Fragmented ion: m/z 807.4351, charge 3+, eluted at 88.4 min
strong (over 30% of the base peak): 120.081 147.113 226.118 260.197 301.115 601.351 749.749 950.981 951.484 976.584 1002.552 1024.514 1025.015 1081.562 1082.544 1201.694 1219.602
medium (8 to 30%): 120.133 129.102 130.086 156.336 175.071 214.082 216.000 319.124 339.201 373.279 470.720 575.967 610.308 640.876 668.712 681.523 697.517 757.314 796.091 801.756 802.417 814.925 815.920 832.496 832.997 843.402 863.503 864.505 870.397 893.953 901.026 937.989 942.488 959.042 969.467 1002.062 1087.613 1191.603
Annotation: y1 147.113, y2 260.197, y3 373.279, y8 863.503, y9 976.584, y11 1201.694, y11++ 601.351, y15++ 832.496, y16++ 901.026, y18++ 1002.062, b2 175.071, b4 319.124, b8 757.314, b9 870.397, b10 969.467, b11 1082.544, b12 1219.602, b12++ 610.308, b16++ 814.925, b18++ 893.953, b19++ 950.981, b20++ 1024.514, y1-H2O 129.102, y1-NH3 130.086, y10-NH3 1087.613, b3-H2O 214.082, b4-H2O 301.115, p-NH3+++ 801.756, PQ internal 226.118, PQL internal 339.201, imm(F) 120.081, y15++ isotope 832.997, b20++ isotope 1025.015
Matches:
1. SSGSVSDHLVLHPQLATGNFIIK 99%
Modified residues: none
Mass error: -1.0 ppm
Bond coverage: 17 of 22
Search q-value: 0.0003
Neutral mass: 2419.283 Da

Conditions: Proteins were digested with trypsin. MS/MS on Orbitrap Exploris 480, fragmentation by HCD.